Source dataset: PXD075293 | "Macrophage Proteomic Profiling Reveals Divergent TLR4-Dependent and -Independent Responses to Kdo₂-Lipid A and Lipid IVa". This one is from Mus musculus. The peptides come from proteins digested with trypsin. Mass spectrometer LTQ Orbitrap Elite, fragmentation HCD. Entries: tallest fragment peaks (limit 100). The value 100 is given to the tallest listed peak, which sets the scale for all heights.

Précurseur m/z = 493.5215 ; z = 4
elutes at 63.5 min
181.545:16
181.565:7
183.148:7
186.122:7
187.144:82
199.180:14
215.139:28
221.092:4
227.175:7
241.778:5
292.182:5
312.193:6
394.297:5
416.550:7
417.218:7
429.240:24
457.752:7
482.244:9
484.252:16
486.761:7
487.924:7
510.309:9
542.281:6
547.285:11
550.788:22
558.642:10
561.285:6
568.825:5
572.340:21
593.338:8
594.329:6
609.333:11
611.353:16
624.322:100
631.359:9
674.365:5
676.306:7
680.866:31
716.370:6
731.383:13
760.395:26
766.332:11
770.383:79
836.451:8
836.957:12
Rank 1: NGKPITIFQERDPTNIK
Probability: 90%
PTMs: none
Calculated mass: 1970.0585 Da
Assigned peaks:
y10(2+)	624.322
y11(2+)	680.866
y9(2+)	550.788
y5	572.340
b6	611.353
y12(2+)	731.383
y14(2+) isotope	836.957
b5	510.309
y14(2+)	836.451
b6-H2O	593.338
y12(3+)	487.924
y10(3+)	416.550
y8(2+)	486.761
internal-PIT	312.193
y9-NH3(2+)	542.281
b6-NH3	594.329